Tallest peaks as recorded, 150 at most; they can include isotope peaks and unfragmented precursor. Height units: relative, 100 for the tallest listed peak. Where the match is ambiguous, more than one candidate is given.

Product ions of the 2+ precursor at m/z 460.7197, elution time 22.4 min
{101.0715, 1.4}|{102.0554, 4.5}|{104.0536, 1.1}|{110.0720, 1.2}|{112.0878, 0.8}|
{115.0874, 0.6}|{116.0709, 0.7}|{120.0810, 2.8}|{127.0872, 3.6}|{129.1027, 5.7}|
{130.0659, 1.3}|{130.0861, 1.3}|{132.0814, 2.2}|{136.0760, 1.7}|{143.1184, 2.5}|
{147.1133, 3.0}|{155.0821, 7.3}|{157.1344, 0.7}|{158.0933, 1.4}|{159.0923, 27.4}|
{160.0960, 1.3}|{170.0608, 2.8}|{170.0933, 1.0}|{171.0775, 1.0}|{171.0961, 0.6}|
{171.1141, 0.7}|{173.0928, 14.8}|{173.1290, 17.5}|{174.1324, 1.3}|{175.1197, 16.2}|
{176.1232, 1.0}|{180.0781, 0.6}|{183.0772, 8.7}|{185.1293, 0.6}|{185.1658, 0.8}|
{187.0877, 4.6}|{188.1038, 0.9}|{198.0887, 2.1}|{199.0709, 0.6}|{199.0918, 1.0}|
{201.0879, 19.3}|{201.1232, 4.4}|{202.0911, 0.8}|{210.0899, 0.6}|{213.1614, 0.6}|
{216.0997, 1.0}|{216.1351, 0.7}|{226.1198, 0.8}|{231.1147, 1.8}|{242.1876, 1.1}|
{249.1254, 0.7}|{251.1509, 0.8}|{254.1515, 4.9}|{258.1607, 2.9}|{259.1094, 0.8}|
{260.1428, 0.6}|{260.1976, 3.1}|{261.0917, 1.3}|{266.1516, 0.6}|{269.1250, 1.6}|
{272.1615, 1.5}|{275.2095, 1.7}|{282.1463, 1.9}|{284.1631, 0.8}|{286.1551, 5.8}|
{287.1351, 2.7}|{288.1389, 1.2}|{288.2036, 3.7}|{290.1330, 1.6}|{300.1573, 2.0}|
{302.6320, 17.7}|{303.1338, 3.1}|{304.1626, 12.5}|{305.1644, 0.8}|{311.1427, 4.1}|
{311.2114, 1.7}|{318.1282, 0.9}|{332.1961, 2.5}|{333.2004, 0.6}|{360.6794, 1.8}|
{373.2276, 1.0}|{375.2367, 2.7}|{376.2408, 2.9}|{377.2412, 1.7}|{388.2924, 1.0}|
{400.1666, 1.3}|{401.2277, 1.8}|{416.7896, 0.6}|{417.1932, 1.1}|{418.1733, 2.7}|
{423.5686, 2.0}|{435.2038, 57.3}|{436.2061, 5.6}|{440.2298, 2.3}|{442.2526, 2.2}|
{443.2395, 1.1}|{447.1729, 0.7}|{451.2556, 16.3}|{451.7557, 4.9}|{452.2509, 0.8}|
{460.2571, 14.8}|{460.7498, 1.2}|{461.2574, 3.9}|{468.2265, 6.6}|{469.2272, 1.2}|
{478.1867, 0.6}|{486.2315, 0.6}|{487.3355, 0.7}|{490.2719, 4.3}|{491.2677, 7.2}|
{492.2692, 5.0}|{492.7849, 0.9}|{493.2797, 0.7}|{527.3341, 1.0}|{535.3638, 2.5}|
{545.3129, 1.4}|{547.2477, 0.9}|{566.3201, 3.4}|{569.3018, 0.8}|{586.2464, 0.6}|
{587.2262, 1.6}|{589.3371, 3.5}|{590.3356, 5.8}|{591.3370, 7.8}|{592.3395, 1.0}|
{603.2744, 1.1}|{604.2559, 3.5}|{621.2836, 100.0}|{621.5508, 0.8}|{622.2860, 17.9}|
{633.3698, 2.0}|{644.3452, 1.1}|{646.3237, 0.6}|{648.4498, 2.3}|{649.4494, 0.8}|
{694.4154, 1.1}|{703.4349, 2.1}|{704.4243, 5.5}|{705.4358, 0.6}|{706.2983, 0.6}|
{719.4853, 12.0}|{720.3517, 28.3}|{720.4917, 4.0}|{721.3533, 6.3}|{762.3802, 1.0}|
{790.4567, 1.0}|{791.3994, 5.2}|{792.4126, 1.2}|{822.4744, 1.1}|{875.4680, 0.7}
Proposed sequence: EAVWMER
Assignment confidence: 0.99
PTMs: none | Calculated monoisotopic mass: 919.4222 Da | Intensity explained: 60% | Cleavages seen: 5 of 6 | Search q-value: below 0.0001 | Source protein: TsaA-like domain-containing protein (DVU_0158, Q72FQ5) | Location: 295-301 | Protein's organism: Nitratidesulfovibrio vulgaris | Neutral mass: 919.425 Da
Peak identities:
mz,ion
102.0554,a1
104.0536,imm(M)
112.0878,imm(R-NH3)
143.1184,internal-AV-CO
158.0933,y1-NH3
159.0923,imm(W)
160.0960,imm(W) isotope
171.1141,internal-AV
173.0928,a2
175.1197,y1
176.1232,y1 isotope
183.0772,b2-H2O
201.0879,b2
202.0911,b2 isotope
261.0917,internal-ME
272.1615,a3
282.1463,b3-H2O
286.1551,y2-H2O
287.1351,y2-NH3
288.1389,y2-NH3 isotope
290.1330,internal-WM-CO
300.1573,b3
302.6320,y4-NH3^2+
303.1338,y4-NH3^2+ isotope
304.1626,y2
305.1644,y2 isotope
311.1427,y4^2+
318.1282,internal-WM
360.6794,y5^2+
417.1932,y3-H2O
418.1733,y3-NH3
435.2038,y3
436.2061,y3 isotope
447.1729,internal-WME
468.2265,b4-H2O
469.2272,b4-H2O isotope
486.2315,b4
603.2744,y4-H2O
604.2559,y4-NH3
621.2836,y4
622.2860,y4 isotope
720.3517,y5
721.3533,y5 isotope

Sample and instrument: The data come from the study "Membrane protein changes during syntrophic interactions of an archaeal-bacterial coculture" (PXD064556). Organisms in this study: Nitratidesulfovibrio vulgaris str. Hildenborough and Methanococcus maripaludis S2. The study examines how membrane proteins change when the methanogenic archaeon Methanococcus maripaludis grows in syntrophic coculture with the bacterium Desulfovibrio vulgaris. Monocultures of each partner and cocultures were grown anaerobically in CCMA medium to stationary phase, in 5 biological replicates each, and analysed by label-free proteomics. The sample: material: whole cells; medium: CCMA medium, anaerobic, 37 °C; time: stationary phase. The peptides result from digestion with trypsin. MS instrument: Orbitrap Exploris 480 | fragmentation: HCD.